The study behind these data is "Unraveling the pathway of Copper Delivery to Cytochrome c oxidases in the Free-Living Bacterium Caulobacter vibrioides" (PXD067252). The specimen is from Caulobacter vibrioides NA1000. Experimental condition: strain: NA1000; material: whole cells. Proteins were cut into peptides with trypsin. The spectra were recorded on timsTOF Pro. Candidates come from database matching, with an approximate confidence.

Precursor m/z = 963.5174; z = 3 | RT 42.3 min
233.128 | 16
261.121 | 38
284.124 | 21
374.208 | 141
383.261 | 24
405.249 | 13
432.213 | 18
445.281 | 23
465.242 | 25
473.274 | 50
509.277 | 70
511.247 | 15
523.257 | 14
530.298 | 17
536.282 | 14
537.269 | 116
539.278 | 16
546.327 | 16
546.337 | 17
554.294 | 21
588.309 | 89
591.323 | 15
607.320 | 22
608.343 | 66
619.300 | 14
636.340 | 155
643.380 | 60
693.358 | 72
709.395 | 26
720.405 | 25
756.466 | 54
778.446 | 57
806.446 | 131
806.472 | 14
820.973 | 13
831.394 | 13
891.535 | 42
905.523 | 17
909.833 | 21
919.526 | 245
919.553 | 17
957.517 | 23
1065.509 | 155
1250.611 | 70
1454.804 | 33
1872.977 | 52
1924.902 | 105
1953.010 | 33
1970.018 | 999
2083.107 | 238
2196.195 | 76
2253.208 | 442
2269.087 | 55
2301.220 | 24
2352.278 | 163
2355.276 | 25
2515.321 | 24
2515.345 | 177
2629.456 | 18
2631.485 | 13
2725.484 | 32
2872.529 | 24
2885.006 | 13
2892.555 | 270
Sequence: YPIYVGLLPPAAQAALGKPHQDGVGAER (very high)
PTMs: none | Mass error: -1.4 ppm | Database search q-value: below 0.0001 | From protein: Arginine N-succinyltransferase, beta chain (CCNA_00617, A0A0H3C7E0) | Organism: Caulobacter vibrioides
Fragment ions: 432.213: y4, 588.309: y6, 831.394: y8, 1065.509: y10, 1250.611: y12, 1872.977: y19, 1970.018: y20, 2083.107: y21, 2196.195: y22, 2253.208: y23, 2352.278: y24, 2515.345: y25, 2725.484: y27, 261.121: b2, 374.208: b3, 537.269: b4, 636.340: b5, 693.358: b6, 806.446: b7, 919.526: b8, 1454.804: b14, 2301.220: b22, 1953.010: y20-NH3, 233.128: a2, 509.277: a4, 608.343: a5, 778.446: a7, 891.535: a8, 957.517: precursor-H2O+++, 465.242: internal PPAAQ, 473.274: internal PIYV, 530.298: internal PIYVG, 536.282: internal PPAAQA, 643.380: internal PIYVGL